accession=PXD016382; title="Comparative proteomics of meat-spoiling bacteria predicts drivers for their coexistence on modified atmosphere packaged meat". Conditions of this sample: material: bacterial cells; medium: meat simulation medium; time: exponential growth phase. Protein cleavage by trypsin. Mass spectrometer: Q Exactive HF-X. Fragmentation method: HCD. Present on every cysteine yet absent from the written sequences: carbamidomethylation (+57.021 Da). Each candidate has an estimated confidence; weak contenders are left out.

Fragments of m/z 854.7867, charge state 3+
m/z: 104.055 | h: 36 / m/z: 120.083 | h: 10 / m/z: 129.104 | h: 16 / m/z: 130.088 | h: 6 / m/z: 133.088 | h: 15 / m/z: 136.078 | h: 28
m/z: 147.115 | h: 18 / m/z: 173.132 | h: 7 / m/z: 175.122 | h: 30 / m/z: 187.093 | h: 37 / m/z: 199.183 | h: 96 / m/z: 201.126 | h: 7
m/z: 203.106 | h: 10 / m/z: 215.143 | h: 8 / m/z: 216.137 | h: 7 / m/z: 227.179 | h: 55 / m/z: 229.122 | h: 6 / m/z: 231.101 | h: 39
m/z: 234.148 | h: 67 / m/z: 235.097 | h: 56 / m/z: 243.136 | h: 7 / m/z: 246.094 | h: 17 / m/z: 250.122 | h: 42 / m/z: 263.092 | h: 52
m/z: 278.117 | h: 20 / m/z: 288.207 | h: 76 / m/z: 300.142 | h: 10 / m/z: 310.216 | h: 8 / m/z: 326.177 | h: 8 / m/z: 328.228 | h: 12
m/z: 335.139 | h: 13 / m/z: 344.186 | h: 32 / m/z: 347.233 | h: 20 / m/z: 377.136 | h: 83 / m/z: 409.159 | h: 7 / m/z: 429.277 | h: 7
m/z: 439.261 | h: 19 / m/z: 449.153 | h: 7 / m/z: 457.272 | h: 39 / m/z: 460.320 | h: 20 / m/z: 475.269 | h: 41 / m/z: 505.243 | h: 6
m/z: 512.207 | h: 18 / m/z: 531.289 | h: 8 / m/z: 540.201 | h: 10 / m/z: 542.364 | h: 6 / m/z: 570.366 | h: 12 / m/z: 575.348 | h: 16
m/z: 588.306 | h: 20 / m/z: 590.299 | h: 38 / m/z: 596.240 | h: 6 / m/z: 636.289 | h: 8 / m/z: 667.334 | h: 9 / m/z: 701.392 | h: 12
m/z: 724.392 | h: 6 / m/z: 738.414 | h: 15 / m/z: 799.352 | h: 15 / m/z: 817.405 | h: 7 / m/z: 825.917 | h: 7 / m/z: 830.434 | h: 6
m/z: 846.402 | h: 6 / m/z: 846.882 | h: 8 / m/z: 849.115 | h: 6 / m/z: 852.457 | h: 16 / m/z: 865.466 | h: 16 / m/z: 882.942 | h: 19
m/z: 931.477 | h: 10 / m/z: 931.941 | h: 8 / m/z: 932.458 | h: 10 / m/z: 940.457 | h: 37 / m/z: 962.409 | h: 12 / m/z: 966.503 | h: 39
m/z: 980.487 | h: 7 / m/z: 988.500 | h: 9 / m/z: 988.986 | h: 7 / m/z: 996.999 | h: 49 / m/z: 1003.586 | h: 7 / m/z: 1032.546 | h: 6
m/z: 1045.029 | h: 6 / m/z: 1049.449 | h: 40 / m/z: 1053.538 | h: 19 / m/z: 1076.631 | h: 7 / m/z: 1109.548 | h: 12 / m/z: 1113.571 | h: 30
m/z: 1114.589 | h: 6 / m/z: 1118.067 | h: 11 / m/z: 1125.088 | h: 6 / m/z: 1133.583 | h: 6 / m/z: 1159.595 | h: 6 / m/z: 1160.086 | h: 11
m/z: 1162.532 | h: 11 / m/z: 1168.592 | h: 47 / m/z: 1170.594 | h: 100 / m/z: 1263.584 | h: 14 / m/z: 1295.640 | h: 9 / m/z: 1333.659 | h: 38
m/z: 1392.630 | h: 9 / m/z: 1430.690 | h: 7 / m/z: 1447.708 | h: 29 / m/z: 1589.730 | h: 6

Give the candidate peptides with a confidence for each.
IITEIIDNNLQSVEDFKN(+0.98)GKDR (prob. 99%)

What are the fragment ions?
imm. F 120.083
y1 175.122
a2 199.183
b2 227.179
b3-H2O 310.216
int(ITE-H2O) 326.177
b3 328.228
int(ITE) 344.186
a4 429.277
b4-H2O 439.261
b4 457.272
y4 475.269
y5 590.299
y14-NH3++ 817.405
y14++ 825.917
parent-NH3+++ 849.115
y7 865.466
y15++ 882.942
y16-NH3++ 931.941
y16++ 940.457
y8 980.487
y17++ 996.999
y18-NH3++ 1045.029
y18++ 1053.538
y19-NH3++ 1109.548
y19++ 1118.067
y20-NH3++ 1160.086
y20++ 1168.592
y11 1295.640

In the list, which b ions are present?
b2, b3 and b4.

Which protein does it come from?
Aspartyl/glutamyl-tRNA(Asn/Gln) amidotransferase subunit B (gatB, A0A1D2LXJ6, Brochothrix thermosphacta), residues 422 to 443.